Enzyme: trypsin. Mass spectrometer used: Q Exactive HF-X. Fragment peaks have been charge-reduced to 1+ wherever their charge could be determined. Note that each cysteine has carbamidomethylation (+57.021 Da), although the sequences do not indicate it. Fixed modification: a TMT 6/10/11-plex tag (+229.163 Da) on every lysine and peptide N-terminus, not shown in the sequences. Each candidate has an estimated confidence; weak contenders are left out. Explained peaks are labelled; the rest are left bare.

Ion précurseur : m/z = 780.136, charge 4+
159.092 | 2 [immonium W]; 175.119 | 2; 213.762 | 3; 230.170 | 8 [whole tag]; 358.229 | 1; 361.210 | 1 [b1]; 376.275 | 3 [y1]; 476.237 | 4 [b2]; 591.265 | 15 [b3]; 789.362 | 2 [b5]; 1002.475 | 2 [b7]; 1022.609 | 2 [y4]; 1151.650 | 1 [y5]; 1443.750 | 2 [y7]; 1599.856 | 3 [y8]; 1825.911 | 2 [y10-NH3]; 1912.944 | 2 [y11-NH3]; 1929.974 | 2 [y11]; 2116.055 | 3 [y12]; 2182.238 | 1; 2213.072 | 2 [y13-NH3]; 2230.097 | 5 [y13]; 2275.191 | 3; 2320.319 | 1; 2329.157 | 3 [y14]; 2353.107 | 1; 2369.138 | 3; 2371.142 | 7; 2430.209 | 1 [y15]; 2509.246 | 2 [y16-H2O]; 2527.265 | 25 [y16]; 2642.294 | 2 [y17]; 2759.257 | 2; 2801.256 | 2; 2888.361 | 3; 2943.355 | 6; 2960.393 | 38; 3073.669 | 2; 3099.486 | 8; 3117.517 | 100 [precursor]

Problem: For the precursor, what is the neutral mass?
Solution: The expression (m/z − 1.00728) × 4 evaluates to 3116.515 Da.

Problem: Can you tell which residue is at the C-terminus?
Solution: Residue: lysine (K).

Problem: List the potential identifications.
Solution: MDDPTVNWSNERYEECKEK 0.99

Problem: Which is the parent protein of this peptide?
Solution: Eukaryotic peptide chain release factor GTP-binding subunit ERF3A (GSPT1, P15170), residues 222 to 240.

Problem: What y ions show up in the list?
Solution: y1, y4, y5, y7, y8, y11, y12, y13, y14, y15, y16 and y17.

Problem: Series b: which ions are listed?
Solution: b1, b2, b3, b5 and b7.

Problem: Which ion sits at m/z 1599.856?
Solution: m/z 1599.856 is due to y8, that is, the last 8 residues (RYEECKEK), charge 1+.